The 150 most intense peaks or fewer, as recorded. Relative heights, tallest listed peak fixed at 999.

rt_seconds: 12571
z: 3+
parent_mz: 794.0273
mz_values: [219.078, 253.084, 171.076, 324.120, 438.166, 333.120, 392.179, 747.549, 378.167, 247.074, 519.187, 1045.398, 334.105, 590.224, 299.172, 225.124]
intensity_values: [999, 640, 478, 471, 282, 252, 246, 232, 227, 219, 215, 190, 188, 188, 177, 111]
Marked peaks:
a2: 219.078
y2: 253.084
y3: 324.120
y4: 438.166
internal NAM(+15.99): 333.120
internal YLD: 392.179
internal DYV: 378.167
b2: 247.074
b5: 519.187
b3: 334.105
b6: 590.224
internal INA: 299.172
Leading candidate: DMSGQAATELTAYLDYVINAM(+15.99)S (very likely, 90%)
PTMs: oxidation on M21
Formula: C101H158N24O38S2
Monoisotopic mass: 2379.0610 Da
Error: -0.4 ppm
Backbone bonds with an ion: 7 of 21
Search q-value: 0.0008
Order taken from the database: D1-M2, G4-Q5, A7-I18, M21-S22

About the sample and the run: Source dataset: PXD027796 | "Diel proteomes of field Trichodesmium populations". Experimental condition: organism: Trichodesmium; material: colonies of mixed morphology; setting: open ocean surface, subtropical Atlantic; extract: SDS protein extract, tryptic digest. Digestion: trypsin. The measurements were made on Q Exactive HF.